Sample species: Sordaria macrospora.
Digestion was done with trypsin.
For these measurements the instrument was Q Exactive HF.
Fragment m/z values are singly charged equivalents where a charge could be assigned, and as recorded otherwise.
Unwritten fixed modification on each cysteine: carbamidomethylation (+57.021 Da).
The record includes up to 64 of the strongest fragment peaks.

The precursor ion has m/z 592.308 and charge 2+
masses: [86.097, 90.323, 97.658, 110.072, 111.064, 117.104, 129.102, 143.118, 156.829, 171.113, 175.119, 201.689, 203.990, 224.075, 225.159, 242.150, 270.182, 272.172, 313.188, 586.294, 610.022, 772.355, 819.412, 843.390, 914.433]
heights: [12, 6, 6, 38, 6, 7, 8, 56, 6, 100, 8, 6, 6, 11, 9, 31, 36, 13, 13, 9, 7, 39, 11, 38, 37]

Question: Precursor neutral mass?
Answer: 1182.601 Da [(m/z − 1.00728) × 2].

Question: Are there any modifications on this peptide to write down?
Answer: No reportable modification.

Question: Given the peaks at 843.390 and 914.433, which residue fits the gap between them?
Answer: The spacing comes out at 71.043. That corresponds to alanine (A), residue mass 71.037.

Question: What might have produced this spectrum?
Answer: {"VAVAAGEAENPR": 0.99}

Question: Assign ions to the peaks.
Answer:
143.118 → a2
171.113 → b2
175.119 → y1
242.150 → AVA internal
270.182 → b3
272.172 → y2
313.188 → AVAA internal
586.294 → y5
772.355 → y7
843.390 → y8
914.433 → y9

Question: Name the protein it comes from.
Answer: Amino acid permease/ SLC12A domain-containing protein (SMACR_09625, A0A8S8ZFP5), residues 271 to 282.

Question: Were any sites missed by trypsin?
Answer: No site was missed.

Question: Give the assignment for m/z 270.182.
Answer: m/z: 270.182 | Ion: b3 | Description: the first 3 residues (VAV), charge 1+

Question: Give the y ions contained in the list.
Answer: y1, y2, y5, y7, y8 and y9.